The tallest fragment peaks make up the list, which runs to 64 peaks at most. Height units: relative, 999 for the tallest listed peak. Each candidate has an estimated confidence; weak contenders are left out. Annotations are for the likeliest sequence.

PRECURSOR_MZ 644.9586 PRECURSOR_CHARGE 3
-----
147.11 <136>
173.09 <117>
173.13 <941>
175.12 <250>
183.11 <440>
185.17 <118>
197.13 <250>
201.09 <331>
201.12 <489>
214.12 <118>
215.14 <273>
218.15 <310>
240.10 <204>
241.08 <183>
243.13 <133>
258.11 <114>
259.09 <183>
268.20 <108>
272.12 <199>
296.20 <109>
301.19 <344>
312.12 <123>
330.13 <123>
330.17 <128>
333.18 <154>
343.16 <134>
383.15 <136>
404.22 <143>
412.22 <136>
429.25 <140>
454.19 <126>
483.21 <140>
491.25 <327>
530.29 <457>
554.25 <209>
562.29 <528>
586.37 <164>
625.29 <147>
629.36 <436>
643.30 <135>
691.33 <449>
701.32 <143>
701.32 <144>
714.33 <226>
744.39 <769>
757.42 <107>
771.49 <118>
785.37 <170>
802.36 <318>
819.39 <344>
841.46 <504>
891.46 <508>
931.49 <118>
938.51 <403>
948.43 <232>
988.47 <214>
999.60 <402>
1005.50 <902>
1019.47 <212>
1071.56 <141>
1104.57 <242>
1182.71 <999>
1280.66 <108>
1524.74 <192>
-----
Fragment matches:
y1+ 147.11
y2-NH3+ 201.12
internal-AAA 214.12
a2+ 215.14
y2+ 218.15
b2+ 243.13
internal-ADA 258.11
internal-EAA 272.12
internal-EEA-H2O 312.12
internal-EEA 330.13
y3+ 333.18
internal-EAAA 343.16
y4+ 404.22
b4-H2O+ 483.21
y5+ 491.25
b5-H2O+ 554.25
y6+ 562.29
b6-H2O+ 625.29
b6+ 643.30
y7+ 691.33
b7+ 714.33
b8+ 785.37
y8-NH3+ 802.36
y8+ 819.39
y9+ 948.43
y10+ 1019.47
Sequences that fit:
  ELEEAAAAEAEQEASADAK [very strong, 99%]
Elemental formula: C78H125N21O36; Theoretical neutral mass: 1931.8596 Da; Precursor mass error: -2.9 ppm; Share of listed intensity explained: 34%; Bond coverage: 14 of 18; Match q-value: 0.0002; From protein: Chaperone protein ClpB (clpB, A0ABY3Z426); Protein's organism: Streptomyces rimosus; Observed mass: 1931.854 Da

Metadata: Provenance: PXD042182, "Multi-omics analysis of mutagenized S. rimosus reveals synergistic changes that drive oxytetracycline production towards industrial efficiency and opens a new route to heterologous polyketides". The biological material was derived from Streptomyces rimosus subsp. rimosus. Recorded for this sample: material: cells. Cleaved with trypsin. Mass spectrometer: Q Exactive HF. Note that fragments of known charge are reported as if singly charged.